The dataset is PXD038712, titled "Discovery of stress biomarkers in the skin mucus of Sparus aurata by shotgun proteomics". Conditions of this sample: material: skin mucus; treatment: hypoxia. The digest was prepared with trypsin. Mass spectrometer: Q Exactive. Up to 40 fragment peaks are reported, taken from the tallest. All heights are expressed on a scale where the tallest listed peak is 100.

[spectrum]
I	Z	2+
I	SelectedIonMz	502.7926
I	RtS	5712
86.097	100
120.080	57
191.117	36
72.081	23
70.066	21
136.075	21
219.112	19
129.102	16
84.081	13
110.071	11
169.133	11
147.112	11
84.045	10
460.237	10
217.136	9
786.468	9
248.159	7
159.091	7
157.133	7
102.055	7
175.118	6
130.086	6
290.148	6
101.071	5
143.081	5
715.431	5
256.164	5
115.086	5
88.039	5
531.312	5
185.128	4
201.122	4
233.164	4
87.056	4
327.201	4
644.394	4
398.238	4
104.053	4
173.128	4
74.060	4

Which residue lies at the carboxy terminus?
It is lysine (K).

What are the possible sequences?
AFAALAALEK
Confidence: 99%

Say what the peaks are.
86.097: immonium L/I | 120.080: immonium F | 191.117: a2 | 219.112: b2 | 129.102: y1-H2O | 84.081: immonium K-NH3 | 147.112: y1 | 84.045: immonium E-H2O | 786.468: y8 | 157.133: internal AL-CO | 102.055: immonium E | 130.086: y1-NH3 | 290.148: b3 | 143.081: internal AA | 715.431: y7 | 256.164: internal AAL | 115.086: internal AA-CO | 531.312: y5 | 185.128: internal AL | 327.201: internal AALA | 644.394: y6

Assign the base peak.
The peak at m/z 86.097 is the ion immonium L/I, which here means the immonium ion of leucine or isoleucine.

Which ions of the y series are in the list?
y1, y5, y6, y7 and y8.